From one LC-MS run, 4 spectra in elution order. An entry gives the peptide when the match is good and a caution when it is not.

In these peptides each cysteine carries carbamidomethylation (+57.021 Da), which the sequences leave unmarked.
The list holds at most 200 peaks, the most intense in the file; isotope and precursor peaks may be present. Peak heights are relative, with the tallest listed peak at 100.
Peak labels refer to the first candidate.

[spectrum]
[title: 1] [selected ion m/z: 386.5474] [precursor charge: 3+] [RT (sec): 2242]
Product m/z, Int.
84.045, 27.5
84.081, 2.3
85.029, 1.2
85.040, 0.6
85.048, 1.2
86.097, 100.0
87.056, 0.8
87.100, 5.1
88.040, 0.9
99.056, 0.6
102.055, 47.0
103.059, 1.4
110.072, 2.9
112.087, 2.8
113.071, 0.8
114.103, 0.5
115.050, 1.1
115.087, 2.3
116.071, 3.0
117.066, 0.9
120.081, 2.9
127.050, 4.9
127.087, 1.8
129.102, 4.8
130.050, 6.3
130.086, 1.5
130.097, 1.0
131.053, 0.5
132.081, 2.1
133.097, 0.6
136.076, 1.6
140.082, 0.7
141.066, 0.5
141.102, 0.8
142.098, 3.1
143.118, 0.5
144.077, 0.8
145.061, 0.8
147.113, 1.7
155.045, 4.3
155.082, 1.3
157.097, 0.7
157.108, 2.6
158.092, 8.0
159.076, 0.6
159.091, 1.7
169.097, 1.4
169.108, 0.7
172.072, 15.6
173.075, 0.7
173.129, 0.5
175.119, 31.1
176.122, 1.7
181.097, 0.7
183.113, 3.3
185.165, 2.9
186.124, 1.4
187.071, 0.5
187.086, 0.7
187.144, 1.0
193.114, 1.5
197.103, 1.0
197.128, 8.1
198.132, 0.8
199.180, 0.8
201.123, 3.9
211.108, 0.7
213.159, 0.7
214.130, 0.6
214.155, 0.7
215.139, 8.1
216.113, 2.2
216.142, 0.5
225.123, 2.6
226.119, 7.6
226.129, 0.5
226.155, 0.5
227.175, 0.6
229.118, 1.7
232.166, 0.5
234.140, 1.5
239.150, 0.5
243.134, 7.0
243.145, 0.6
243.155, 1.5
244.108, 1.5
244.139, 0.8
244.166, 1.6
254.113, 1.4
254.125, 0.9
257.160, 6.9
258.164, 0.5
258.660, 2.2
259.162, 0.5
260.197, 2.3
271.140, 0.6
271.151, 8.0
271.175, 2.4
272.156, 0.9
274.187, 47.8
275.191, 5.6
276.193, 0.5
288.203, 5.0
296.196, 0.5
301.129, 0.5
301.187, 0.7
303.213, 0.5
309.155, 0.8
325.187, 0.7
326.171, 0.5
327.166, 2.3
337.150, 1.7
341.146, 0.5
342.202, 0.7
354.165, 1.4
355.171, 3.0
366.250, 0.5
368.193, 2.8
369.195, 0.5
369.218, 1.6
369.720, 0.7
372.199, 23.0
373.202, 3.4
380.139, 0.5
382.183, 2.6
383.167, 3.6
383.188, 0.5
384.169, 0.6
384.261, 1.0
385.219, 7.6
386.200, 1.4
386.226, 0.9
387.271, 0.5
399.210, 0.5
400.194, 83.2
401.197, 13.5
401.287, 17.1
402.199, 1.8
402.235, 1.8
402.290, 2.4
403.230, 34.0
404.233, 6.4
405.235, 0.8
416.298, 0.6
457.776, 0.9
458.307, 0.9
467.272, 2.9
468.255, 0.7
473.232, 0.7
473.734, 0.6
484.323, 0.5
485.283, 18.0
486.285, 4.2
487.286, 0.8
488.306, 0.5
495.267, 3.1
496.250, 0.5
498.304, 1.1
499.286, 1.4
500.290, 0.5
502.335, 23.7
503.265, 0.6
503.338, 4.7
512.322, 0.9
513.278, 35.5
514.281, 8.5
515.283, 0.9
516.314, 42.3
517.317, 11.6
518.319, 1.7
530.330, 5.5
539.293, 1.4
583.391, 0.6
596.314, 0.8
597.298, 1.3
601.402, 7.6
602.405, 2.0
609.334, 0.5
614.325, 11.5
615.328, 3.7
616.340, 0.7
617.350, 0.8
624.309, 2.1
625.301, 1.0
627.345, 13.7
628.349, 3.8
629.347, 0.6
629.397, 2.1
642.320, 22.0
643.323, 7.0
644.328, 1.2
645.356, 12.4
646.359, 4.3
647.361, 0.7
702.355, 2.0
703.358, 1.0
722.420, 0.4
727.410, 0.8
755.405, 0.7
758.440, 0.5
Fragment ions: 175.119 (y1); 274.187 (y2); 403.230 (y3); 516.314 (y4); 258.660 (y4++); 645.356 (y5); 758.440 (y6); 214.130 (b2); 271.151 (b3); 400.194 (b4); 513.278 (b5); 642.320 (b6); 755.405 (b7); 157.108 (y1-H2O); 158.092 (y1-NH3); 257.160 (y2-NH3); 385.219 (y3-H2O); 193.114 (y3-H2O++); 498.304 (y4-H2O); 499.286 (y4-NH3); 627.345 (y5-H2O); 197.103 (b2-NH3); 99.056 (b2-NH3++); 254.125 (b3-NH3); 382.183 (b4-H2O); 383.167 (b4-NH3); 495.267 (b5-H2O); 496.250 (b5-NH3); 624.309 (b6-H2O); 243.155 (a3); 372.199 (a4); 485.283 (a5); 614.325 (a6); 727.410 (a7); 87.056 (int(GG-CO)); 115.050 (int(GG)); 159.076 (int(GE-CO)); 187.071 (int(GE)); 201.123 (int(EV-CO)); 211.108 (int(EV-H2O)); 215.139 (int(EL-CO)); 225.123 (int(EL-H2O)); 229.118 (int(EV)); 243.134 (int(EL)); 342.202 (int(LEV)); 84.045 (immonium E-H2O); 86.097 (immonium L/I); 102.055 (immonium E); 112.087 (immonium R-NH3); 87.100 (immonium L/I isotope); 103.059 (immonium E isotope); 176.122 (y1 isotope); 216.142 (int(EL-CO) isotope); 226.129 (int(EL-H2O) isotope); 258.164 (y2-NH3 isotope); 259.162 (y4++ isotope); 272.156 (b3 isotope); 275.191 (y2 isotope); 276.193 (y2 2nd isotope); 373.202 (a4 isotope); 383.188 (b4-H2O isotope); 384.169 (b4-NH3 isotope); 386.226 (y3-H2O isotope); 401.197 (b4 isotope); 402.199 (b4 2nd isotope); 404.233 (y3 isotope); 405.235 (y3 2nd isotope); 486.285 (a5 isotope); 487.286 (a5 2nd isotope); 500.290 (y4-NH3 isotope); 514.281 (b5 isotope); 515.283 (b5 2nd isotope); 517.317 (y4 isotope); 518.319 (y4 2nd isotope); 615.328 (a6 isotope); 628.349 (y5-H2O isotope); 629.347 (y5-H2O 2nd isotope); 643.323 (b6 isotope); 644.328 (b6 2nd isotope); 646.359 (y5 isotope); 647.361 (y5 2nd isotope)
Best candidate: RGGELELEVR
Probability correct: 99%
Close rivals: none found

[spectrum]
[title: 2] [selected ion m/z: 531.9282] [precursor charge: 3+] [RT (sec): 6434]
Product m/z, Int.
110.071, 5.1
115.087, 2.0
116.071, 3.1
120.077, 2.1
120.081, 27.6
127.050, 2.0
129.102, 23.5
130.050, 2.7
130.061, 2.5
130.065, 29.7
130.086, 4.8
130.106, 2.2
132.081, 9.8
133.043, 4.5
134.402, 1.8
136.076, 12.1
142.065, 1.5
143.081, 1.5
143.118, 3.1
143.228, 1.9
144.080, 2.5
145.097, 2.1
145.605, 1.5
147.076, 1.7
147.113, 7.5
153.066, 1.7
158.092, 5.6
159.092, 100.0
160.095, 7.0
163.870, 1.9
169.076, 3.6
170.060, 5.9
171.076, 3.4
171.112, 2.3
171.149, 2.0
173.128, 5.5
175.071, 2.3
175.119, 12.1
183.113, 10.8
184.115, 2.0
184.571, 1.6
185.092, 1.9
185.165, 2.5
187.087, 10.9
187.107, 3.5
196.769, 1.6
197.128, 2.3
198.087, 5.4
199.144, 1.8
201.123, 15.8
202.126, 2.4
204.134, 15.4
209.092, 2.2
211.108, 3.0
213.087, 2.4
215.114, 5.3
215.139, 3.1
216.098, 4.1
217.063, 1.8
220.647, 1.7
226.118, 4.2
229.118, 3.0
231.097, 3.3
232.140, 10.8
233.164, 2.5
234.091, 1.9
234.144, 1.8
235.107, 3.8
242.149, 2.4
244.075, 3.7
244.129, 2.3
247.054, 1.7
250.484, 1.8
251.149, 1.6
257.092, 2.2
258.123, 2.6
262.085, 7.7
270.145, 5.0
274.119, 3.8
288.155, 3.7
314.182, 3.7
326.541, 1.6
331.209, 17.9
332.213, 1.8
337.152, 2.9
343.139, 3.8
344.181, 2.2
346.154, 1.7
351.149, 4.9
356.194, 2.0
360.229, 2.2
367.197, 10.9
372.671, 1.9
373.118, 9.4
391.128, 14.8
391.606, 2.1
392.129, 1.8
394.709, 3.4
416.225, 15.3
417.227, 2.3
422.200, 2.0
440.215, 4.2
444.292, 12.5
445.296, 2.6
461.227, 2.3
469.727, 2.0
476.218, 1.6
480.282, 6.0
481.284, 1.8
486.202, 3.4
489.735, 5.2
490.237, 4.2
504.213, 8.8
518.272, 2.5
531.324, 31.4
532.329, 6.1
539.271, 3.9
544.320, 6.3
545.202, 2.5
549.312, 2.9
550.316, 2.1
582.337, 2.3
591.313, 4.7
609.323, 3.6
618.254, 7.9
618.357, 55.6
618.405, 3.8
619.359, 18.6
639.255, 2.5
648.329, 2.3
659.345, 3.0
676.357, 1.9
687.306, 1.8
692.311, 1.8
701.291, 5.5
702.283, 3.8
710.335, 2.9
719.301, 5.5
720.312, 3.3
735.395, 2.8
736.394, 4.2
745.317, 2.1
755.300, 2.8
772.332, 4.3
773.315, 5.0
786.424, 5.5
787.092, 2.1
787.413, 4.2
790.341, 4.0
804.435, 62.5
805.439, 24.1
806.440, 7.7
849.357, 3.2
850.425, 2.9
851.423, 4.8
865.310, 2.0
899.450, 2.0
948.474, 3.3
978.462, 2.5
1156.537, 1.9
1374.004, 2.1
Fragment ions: 175.119 (y1); 232.140 (y2); 331.209 (y3); 444.292 (y4); 618.357 (y6); 804.435 (y7); 262.085 (b2); 391.128 (b3); 504.213 (b4); 618.254 (b5); 719.301 (b6); 790.341 (b7); 158.092 (y1-NH3); 215.114 (y2-NH3); 314.182 (y3-NH3); 786.424 (y7-H2O); 787.413 (y7-NH3); 244.075 (b2-H2O); 373.118 (b3-H2O); 486.202 (b4-H2O); 701.291 (b6-H2O); 772.332 (b7-H2O); 773.315 (b7-NH3); 133.043 (a1); 234.091 (a2); 476.218 (a4); 147.076 (int(SS-CO)); 173.128 (int(SL-CO)); 175.071 (int(SS)); 183.113 (int(SL-H2O)); 198.087 (int(NT-H2O)); 201.123 (int(SL)); 213.087 (int(TE-H2O)); 216.098 (int(NT)); 231.097 (int(TE)); 258.123 (int(AW)); 270.145 (int(SSL-H2O)); 274.119 (int(WS)); 288.155 (int(SSL)); 344.181 (int(TEL)); 159.092 (immonium W); 160.095 (immonium W isotope); 184.115 (int(SL-H2O) isotope); 202.126 (int(SL) isotope); 332.213 (y3 isotope); 392.129 (b3 isotope); 445.296 (y4 isotope); 619.359 (y6 isotope); 805.439 (y7 isotope); 806.440 (y7 2nd isotope)
Best candidate: CTELNTAWSSLVGR
Probability correct: 99%
Close rivals: none found

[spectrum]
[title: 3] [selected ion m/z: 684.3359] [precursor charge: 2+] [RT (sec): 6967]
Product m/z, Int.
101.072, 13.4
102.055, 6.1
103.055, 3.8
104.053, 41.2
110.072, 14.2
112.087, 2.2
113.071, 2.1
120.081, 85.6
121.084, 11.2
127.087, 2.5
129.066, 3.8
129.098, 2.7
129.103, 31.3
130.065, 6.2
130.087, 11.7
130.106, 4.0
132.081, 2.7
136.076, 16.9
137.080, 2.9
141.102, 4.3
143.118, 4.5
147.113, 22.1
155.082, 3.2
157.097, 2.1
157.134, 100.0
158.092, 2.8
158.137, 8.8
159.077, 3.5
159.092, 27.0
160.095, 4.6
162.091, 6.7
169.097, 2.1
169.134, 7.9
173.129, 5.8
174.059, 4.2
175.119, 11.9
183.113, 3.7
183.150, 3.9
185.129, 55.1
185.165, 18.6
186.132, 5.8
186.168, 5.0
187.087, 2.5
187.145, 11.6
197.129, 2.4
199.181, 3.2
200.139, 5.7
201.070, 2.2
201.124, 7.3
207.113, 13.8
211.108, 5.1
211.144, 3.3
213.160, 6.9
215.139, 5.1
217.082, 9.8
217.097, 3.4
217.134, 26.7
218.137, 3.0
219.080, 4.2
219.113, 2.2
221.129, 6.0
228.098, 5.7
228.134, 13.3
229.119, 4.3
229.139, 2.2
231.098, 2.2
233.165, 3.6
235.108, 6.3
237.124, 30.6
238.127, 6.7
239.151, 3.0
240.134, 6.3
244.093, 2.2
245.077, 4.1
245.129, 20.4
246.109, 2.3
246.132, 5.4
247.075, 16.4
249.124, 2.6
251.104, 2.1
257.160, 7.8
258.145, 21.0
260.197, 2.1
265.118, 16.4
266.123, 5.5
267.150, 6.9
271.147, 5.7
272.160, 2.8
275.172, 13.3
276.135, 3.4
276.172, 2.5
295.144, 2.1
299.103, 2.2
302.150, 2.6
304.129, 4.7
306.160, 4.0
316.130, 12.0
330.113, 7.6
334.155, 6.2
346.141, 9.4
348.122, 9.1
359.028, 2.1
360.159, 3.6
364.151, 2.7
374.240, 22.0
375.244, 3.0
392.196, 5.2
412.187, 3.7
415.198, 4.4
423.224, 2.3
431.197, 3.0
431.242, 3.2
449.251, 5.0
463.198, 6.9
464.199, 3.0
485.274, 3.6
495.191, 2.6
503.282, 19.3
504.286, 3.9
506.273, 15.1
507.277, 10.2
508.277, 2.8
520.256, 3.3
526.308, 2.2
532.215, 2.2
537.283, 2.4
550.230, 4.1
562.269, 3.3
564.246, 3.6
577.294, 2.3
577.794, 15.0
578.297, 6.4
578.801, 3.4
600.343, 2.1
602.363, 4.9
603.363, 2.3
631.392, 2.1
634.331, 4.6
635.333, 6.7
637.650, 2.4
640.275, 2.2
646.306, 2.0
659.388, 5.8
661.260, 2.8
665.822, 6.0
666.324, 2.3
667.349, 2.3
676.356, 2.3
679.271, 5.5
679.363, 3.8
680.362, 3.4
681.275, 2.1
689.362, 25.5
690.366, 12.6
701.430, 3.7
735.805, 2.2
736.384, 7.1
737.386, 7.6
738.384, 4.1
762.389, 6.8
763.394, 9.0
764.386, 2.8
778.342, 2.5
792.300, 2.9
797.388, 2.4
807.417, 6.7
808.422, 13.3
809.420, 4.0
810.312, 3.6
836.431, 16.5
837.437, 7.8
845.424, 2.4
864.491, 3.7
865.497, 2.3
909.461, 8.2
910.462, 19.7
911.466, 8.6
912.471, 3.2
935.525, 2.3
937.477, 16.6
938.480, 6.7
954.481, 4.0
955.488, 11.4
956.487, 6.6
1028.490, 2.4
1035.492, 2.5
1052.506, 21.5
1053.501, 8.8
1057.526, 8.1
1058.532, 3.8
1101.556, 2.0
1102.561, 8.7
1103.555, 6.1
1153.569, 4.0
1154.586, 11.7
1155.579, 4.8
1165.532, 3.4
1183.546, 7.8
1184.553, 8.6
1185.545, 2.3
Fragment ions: 147.113 (y1); 275.172 (y2); 374.240 (y3); 503.282 (y4); 689.362 (y5); 836.431 (y6); 937.477 (y7); 1052.506 (y8); 1183.546 (y9); 185.129 (b2); 431.197 (b4); 129.103 (y1-H2O); 130.087 (y1-NH3); 257.160 (y2-H2O); 258.145 (y2-NH3); 485.274 (y4-H2O); 1165.532 (y9-H2O); 157.134 (a2); 200.139 (int(VQ-CO)); 201.124 (int(EV-CO)); 211.108 (int(EV-H2O)); 217.082 (int(DT)); 219.080 (int(MD-CO)); 221.129 (int(TF-CO)); 228.134 (int(VQ)); 229.119 (int(EV)); 247.075 (int(MD)); 249.124 (int(TF)); 316.130 (int(WE)); 330.113 (int(MDT-H2O)); 334.155 (int(FW)); 346.141 (int(DTF-H2O)); 348.122 (int(MDT)); 360.159 (int(LMD)); 364.151 (int(DTF)); 415.198 (int(WEV)); 463.198 (int(FWE)); 495.191 (int(MDTF)); 550.230 (int(DTFW)); 562.269 (int(FWEV)); 564.246 (int(TFWE)); 101.072 (immonium Q); 102.055 (immonium E); 104.053 (immonium M); 120.081 (immonium F); 159.092 (immonium W); 121.084 (immonium F isotope); 130.106 (y1-H2O isotope); 158.137 (a2 isotope); 160.095 (immonium W isotope); 186.132 (b2 isotope); 229.139 (int(VQ) isotope); 375.244 (y3 isotope); 464.199 (int(FWE) isotope); 504.286 (y4 isotope); 690.366 (y5 isotope); 837.437 (y6 isotope); 938.480 (y7 isotope); 1053.501 (y8 isotope); 1184.553 (y9 isotope)
Best candidate: ALMDTFWEVQK
Probability correct: 99%
Close rivals: none found
Another precursor seems to contribute: TYFFAGPIYMR, charge 2, m/z 683.34; its peaks: 175.119 (y1); 265.118 (b2); 306.160 (y2); 412.187 (b3); 679.363 (y5); 736.384 (y6); 807.417 (y7); 954.481 (y8); 1101.556 (y9)

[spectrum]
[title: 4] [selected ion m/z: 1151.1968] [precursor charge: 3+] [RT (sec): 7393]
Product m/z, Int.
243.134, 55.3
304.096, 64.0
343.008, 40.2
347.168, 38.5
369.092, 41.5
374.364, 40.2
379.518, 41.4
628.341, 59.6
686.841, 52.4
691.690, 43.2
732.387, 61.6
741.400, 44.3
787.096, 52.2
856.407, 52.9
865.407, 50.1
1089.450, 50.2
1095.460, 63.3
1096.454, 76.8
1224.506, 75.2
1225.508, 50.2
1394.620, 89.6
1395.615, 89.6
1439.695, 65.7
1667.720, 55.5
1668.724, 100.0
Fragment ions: 865.407 (y7); 1095.460 (y9); 1224.506 (y10); 1394.620 (y12); 1667.720 (y14); 1225.508 (y10 isotope); 1395.615 (y12 isotope); 1668.724 (y14 isotope)
Best candidate: LLEELEEGQKGEGDGTVSWGLEDDEDMTLTR
Probability correct: 60%
Close rivals: none found

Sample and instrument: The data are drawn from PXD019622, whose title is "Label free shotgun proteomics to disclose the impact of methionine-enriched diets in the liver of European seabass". This one is from Dicentrarchus labrax. The sample: material: liver; time: 85 days of feeding. Digestion protease: trypsin. Mass spectrometer: Q Exactive.